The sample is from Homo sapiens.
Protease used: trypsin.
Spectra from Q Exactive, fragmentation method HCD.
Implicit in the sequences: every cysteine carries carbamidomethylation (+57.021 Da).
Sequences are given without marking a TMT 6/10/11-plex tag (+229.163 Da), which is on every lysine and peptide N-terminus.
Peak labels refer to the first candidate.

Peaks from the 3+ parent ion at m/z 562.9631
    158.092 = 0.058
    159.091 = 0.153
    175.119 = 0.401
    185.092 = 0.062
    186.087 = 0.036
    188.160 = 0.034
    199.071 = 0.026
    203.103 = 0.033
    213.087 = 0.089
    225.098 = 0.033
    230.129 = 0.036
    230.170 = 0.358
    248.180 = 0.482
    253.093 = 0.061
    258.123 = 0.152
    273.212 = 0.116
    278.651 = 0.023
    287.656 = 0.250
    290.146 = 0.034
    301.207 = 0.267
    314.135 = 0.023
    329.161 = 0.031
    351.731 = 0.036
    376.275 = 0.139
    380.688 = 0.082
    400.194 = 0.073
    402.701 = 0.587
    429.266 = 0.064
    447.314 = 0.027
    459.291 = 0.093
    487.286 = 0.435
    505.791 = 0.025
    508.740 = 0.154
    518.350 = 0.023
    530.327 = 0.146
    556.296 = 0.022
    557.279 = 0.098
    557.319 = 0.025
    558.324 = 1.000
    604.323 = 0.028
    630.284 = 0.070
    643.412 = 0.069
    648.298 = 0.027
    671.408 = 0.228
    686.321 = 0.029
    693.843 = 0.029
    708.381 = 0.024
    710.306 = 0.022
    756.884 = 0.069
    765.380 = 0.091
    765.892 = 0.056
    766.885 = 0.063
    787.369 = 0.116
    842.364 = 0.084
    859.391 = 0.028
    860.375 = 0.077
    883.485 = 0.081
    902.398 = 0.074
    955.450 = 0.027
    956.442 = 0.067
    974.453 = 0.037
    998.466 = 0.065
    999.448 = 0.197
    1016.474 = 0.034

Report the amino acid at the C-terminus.
Arginine, symbol R.

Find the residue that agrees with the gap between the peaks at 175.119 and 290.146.
The residue matching the gap of 115.027 is aspartate (D), residue mass 115.027.

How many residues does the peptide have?
Residues: 12.

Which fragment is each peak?
175.119 = y1, 290.146 = y2, 287.656 = y4++, 402.701 = y6++, 1016.474 = y8, 508.740 = y8++, 693.843 = y11++, 301.207 = b1, 487.286 = b2, 558.324 = b3, 671.408 = b4, 883.485 = b6, 756.884 = b11++, 158.092 = y1-NH3, 556.296 = y4-H2O, 278.651 = y4-H2O++, 686.321 = y5-NH3, 787.369 = y6-NH3, 902.398 = y7-NH3, 998.466 = y8-H2O, 999.448 = y8-NH3, 273.212 = a1, 459.291 = a2, 530.327 = a3, 643.412 = a4, 185.092 = int. PD-CO, 213.087 = int. PD, 230.129 = int. WA-CO, 258.123 = int. WA, 314.135 = int. PDT, 400.194 = int. QRD, 159.091 = immonium W, 230.170 = whole tag

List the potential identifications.
AWAIPDTEQRDR, probability 99%

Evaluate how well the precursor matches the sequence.
Taking 562.9636 as the calculated m/z, the error equals -0.8 ppm.

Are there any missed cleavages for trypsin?
1 (after R10).

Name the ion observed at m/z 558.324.
The peak at m/z 558.324 comes from b3, that is, the first 3 residues (AWA), charge 1+.

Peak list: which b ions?
b1, b2, b3, b4, b6 and b11.